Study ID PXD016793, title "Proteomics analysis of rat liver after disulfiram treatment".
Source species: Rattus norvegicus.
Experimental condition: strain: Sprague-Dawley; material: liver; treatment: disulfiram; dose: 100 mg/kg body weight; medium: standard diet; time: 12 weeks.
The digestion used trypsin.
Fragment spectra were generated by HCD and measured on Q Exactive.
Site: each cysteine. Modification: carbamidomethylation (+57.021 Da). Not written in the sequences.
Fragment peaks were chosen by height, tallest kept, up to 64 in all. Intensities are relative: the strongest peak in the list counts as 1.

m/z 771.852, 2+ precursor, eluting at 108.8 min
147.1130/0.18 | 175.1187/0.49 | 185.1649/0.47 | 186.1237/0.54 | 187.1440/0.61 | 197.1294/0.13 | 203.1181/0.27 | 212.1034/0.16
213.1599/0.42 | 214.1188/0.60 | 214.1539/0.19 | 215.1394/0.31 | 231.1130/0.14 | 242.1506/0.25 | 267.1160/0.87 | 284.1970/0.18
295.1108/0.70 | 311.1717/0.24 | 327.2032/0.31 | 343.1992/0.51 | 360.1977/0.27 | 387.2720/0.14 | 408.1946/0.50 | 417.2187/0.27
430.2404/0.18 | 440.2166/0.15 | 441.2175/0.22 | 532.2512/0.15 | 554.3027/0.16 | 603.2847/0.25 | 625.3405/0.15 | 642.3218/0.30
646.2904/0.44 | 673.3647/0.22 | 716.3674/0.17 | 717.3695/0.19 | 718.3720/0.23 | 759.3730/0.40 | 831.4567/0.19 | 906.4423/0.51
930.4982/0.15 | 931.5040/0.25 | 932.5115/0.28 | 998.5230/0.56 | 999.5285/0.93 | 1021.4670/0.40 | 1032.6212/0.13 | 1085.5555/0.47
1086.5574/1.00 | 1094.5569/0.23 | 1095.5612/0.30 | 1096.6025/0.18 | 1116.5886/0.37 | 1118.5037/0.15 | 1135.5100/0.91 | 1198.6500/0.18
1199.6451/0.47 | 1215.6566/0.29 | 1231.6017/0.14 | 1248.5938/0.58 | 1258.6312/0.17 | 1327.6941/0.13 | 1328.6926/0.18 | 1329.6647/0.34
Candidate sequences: {"M[Oxidation]FLNDFLNDQNR": "very high, 99%"}
PTMs: oxidation on M1 | Molecular formula: C66H99N19O22S | Monoisotopic mass: 1541.6933 Da | Explained intensity: 30% | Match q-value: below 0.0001 | From protein: Hydroxymethylglutaryl-CoA synthase, cytoplasmic (Hmgcs1, P17425) | Protein positions: 278-289 | Protein's organism: Rattus norvegicus | Stretches of unproven order: M1-F2, Q10-N11
Annotation:
1135.51: y9
267.12: a2
295.11: b2
1248.59: y10
906.44: y7
408.19: b3
175.12: y1
646.29: y5
759.37: y6
1021.47: y8
417.22: y3
532.25: y4
231.11: b2-CH4SO
Looks chimeric with: TLQISPLDNGDLVR (2+), giving b2 215.14, b3 343.20, y3 387.27, y6 673.36, y9 998.52, y10 1085.56